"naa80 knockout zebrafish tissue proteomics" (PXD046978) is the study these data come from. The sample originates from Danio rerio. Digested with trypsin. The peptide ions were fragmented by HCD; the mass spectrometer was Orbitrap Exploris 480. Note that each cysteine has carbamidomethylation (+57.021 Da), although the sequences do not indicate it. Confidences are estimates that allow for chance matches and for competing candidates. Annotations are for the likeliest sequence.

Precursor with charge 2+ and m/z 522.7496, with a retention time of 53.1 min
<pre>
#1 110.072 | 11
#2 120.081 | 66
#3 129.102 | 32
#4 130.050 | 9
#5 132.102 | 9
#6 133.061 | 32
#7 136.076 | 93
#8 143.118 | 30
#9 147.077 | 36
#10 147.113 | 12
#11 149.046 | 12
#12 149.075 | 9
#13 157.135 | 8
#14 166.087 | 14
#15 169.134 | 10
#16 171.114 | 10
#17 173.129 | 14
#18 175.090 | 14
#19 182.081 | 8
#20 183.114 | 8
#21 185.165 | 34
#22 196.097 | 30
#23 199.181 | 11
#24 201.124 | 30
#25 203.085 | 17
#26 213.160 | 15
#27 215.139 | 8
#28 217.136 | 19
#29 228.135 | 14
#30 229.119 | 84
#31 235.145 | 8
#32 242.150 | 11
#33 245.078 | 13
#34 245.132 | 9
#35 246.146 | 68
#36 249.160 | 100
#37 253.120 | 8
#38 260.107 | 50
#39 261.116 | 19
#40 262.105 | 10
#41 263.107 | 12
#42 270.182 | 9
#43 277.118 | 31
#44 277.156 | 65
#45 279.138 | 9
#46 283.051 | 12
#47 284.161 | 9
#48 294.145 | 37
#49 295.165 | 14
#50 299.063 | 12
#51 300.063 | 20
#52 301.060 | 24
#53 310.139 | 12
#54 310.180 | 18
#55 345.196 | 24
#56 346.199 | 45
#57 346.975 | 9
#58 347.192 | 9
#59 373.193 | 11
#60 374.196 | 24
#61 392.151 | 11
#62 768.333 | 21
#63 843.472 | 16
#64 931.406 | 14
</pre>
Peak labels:
y1-H2O 129.102
immonium Y 136.076
y1 147.113
a2 249.160
b2 277.156
y2 310.180
y7 931.406
Possible identities: {"LYDDIDYK": "60%"}